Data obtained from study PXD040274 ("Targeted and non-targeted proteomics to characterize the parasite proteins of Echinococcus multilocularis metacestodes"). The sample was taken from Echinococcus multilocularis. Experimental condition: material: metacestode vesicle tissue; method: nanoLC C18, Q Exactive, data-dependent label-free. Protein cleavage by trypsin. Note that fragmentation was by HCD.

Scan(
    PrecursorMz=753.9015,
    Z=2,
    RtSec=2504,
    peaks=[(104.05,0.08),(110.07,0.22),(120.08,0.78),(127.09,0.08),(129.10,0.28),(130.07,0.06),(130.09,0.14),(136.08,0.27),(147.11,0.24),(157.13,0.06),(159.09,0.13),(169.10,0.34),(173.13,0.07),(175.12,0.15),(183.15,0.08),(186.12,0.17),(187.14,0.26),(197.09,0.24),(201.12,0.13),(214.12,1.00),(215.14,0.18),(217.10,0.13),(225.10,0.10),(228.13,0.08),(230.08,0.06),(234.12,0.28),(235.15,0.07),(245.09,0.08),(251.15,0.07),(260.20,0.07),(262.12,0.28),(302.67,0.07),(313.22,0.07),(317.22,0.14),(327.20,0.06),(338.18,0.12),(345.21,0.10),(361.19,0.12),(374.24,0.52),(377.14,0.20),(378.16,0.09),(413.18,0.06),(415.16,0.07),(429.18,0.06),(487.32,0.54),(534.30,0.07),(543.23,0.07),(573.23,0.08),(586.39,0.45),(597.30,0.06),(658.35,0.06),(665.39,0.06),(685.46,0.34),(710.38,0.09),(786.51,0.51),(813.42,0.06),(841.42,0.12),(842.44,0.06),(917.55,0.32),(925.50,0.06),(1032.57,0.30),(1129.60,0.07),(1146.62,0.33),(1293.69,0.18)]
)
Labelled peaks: 104.05 immonium M; 120.08 immonium F; 129.10 y1-H2O; 130.09 y1-NH3; 147.11 y1; 173.13 int(TV-CO); 186.12 a2; 197.09 b2-NH3; 201.12 int(TV); 214.12 b2; 228.13 int(LGG); 230.08 int(ND); 234.12 int(NF-CO); 260.20 y2; 262.12 int(NF); 317.22 y3; 327.20 int(VLGG); 361.19 b3; 374.24 y4; 377.14 int(FND); 487.32 y5; 573.23 b5-NH3; 586.39 y6; 685.46 y7; 786.51 y8; 917.55 y9; 1032.57 y10; 1129.60 y11-NH3; 1146.62 y11; 1293.69 y12
Best candidate: VNFNDMTVVLGGIK - 0.99
Elemental formula: C67H111N17O20S | Theoretical neutral mass: 1505.7912 Da | Precursor error: -1.8 ppm | Stretches of unproven order: V1-N2